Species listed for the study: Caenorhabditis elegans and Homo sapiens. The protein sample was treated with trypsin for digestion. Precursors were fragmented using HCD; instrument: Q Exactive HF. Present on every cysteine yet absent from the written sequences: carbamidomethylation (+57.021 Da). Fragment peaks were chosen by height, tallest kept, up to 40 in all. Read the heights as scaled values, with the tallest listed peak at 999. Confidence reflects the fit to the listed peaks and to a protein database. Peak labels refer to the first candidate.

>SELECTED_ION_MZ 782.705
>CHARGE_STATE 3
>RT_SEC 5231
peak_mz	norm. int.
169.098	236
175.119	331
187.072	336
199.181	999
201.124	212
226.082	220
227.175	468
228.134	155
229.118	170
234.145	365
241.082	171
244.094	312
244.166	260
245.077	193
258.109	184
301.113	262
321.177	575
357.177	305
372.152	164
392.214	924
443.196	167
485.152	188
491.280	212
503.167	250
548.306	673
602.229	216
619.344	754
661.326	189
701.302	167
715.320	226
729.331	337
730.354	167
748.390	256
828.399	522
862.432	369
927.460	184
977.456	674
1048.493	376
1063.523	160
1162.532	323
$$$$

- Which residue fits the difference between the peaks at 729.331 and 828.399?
  Subtraction gives 99.068, which matches the residue mass of valine (V) (99.068).

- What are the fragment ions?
  234.15	y2 +SK
321.18	y3 +S
392.21	y4 +A
491.28	y5 +V
548.31	y6 +G
619.34	y7 +A
748.39	y8 +E
862.43	y9 +N
977.46	y10 +D
1048.49	y11 +A
1162.53	y12 +N
227.18	b2 +LI
729.33	b6
828.40	b7 +V
927.46	b8 +V
199.18	a2
187.07	int(GE)
226.08	int(EN-H2O)
228.13	int(VAG)
244.09	int(EN)
245.08	int(ED)
258.11	int(AGE)
301.11	int(GEN)
357.18	int(VAGE)
372.15	int(AGEN)
503.17	int(EEED)

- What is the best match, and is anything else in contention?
  LIEEEDVVAGENADNEAGVASSK - 99%

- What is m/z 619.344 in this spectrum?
  The peak at m/z 619.344 is assigned to y7, which represents the last 7 residues (AGVASSK), charge 1+.

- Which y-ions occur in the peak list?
  y2, y3, y4, y5, y6, y7, y8, y9, y10, y11 and y12.

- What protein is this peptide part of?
  Small-subunit processome Utp12 domain-containing protein (CELE_F13H8.2, Q19433, Caenorhabditis elegans), residues 723 to 745.